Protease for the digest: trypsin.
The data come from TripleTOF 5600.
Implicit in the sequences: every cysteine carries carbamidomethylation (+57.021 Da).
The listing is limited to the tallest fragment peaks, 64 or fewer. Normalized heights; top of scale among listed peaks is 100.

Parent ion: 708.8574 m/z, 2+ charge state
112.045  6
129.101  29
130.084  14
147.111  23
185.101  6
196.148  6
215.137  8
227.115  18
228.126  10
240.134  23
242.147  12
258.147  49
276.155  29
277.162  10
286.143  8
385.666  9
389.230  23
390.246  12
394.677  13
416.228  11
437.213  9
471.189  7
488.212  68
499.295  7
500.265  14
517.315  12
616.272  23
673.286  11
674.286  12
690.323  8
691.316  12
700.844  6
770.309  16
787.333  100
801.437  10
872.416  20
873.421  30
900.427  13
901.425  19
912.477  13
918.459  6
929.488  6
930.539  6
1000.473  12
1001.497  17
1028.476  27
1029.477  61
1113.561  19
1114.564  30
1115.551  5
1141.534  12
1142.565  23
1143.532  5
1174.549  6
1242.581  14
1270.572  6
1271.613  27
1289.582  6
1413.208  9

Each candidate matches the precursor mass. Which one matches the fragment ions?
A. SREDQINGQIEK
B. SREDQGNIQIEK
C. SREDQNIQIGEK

B = SREDQGNIQIEK. How many b and y ions does each candidate match? 8 for A, 10 for B and 6 for C.

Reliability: 99%
Peak annotations:
129.101 → y1-H2O
130.084 → y1-NH3
147.111 → y1
227.115 → b2-NH3
258.147 → y2-H2O
276.155 → y2
471.189 → b4-NH3
488.212 → b4
499.295 → y4-H2O
500.265 → y4-NH3
616.272 → b5
673.286 → b6
770.309 → b7-NH3
787.333 → b7
801.437 → y7
872.416 → a8
900.427 → b8
912.477 → y8-NH3
929.488 → y8
1000.473 → a9
1028.476 → b9